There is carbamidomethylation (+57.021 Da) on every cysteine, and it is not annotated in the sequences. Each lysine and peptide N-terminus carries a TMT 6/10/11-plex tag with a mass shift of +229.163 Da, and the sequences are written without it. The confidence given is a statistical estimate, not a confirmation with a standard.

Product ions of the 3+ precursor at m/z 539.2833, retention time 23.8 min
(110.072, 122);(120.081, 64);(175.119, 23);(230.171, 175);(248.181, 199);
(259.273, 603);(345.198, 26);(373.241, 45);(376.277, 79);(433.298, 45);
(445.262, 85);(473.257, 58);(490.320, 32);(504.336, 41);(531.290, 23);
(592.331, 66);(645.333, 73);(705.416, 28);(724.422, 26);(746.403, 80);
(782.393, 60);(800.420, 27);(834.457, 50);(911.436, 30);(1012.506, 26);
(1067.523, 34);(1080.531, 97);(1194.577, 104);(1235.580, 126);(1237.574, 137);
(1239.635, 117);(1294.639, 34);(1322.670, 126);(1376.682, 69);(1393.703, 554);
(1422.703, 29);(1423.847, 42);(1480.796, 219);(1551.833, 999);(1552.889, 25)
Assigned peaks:
175.119: y1 +R
531.290: y4 +EIN
645.333: y5 +N
782.393: y6 +H
911.436: y7 +E
445.262: b2 +NT
592.331: b3 +F
705.416: b4 +I
834.457: b5 +E
110.072: imm. H
120.081: imm. F
230.171: whole tag
Rank 1: NTFIEHNEINR
Chance of being right: 90%
Other possibilities: none close
Formula: C67[13C]4H111N20[15N]O22
Monoisotopic mass: 1614.8317 Da
Precursor mass error: -2.2 ppm
Share of listed intensity explained: 17%
Cleavages seen: 7 of 10
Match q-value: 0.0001
Protein: Ribonuclease J1 (rnjA, Q45493)
Precursor neutral mass: 1614.828 Da
Residues whose order the peaks leave open: N1-T2, E8-N10

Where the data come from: Organism of origin: Bacillus subtilis PY79. Conditions of this sample: strain: PY79; material: mature spores; extract: high pH reversed-phase peptide fraction; fraction: 3. Proteolytic enzyme: trypsin. Which instrument? Orbitrap Fusion.